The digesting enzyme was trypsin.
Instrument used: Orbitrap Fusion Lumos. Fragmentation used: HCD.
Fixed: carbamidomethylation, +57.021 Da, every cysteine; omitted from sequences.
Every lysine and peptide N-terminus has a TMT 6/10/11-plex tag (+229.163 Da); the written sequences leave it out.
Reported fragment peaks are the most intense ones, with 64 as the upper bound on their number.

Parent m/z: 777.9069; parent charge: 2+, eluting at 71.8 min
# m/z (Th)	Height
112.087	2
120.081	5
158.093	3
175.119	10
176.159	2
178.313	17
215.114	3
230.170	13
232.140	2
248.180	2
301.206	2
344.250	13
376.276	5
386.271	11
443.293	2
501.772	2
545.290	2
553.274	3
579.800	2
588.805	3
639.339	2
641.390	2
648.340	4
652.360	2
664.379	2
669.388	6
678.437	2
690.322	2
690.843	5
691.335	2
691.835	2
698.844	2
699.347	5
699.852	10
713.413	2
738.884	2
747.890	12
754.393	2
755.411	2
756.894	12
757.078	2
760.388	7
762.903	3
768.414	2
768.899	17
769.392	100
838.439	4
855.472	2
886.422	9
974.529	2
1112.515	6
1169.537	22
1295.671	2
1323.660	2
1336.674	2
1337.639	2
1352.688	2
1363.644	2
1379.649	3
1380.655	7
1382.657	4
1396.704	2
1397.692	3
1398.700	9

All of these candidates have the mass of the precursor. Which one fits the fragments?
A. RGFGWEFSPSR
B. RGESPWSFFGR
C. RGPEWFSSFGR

RGPEWFSSFGR, choice C. b and y ions with a match: 6 for A, 9 for B and 15 for C.

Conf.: 0.99
Peak assignments: 175.119 = y1, 232.140 = y2, 553.274 = y5, 886.422 = y7, 1112.515 = y9, 1169.537 = y10, 386.271 = b1, 443.293 = b2, 669.388 = b4, 855.472 = b5, 501.772 = b6++, 545.290 = b7++, 588.805 = b8++, 1323.660 = b9, 690.843 = b10++, 158.093 = y1-NH3, 215.114 = y2-NH3, 652.360 = b4-NH3, 838.439 = b5-NH3, 579.800 = b8-H2O++, 641.390 = a4, 1295.671 = a9, 768.899 = precursor-H2O++, 769.392 = precursor-NH3++, 112.087 = imm(R-NH3), 120.081 = imm(F), 230.170 = tag ion